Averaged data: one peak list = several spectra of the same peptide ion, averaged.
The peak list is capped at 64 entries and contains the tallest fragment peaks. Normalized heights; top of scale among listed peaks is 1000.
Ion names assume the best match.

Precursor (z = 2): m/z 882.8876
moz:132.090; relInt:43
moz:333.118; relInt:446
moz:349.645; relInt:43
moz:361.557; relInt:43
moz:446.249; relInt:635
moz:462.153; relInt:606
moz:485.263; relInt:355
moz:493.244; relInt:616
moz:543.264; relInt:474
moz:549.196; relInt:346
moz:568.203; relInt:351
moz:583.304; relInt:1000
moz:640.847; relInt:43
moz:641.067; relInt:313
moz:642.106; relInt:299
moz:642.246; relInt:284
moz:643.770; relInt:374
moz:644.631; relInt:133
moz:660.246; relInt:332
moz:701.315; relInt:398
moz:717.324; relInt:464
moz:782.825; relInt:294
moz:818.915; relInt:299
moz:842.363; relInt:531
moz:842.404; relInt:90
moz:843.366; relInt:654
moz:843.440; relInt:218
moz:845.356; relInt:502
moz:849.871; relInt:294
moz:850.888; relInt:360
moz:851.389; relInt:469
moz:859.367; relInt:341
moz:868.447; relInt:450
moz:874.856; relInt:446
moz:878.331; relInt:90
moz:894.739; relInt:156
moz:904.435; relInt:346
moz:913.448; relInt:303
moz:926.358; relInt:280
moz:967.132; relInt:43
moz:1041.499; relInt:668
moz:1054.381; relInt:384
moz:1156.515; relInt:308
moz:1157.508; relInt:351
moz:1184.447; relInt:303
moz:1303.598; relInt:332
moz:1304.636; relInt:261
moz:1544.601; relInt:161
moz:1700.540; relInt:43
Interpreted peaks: y4 (446.249), y5 +H (583.304), y7 +MQ (842.404), y8 +A (913.448), y9 +Q (1041.499), y10 +D (1156.515), y11 +F (1303.598), b3 +GM[Oxidation]Q (333.118), b4 +E (462.153), b9 (1054.381), b11++ +QH (660.246), y11-NH3++ (643.770), y14-H2O++ (845.356), b13-NH3 (1544.601), y10 M+1 (1157.508)
Possible sequences:
1. GM[Oxidation]QEFDQAMQHLEGK 99%
Modifications: oxidation on M2; Elemental formula: C73H113N21O26S2; Calculated mass: 1763.7607 Da; Bonds covered: 9 of 14

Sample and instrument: Species of origin: Zea mays. Fragmentation: CID.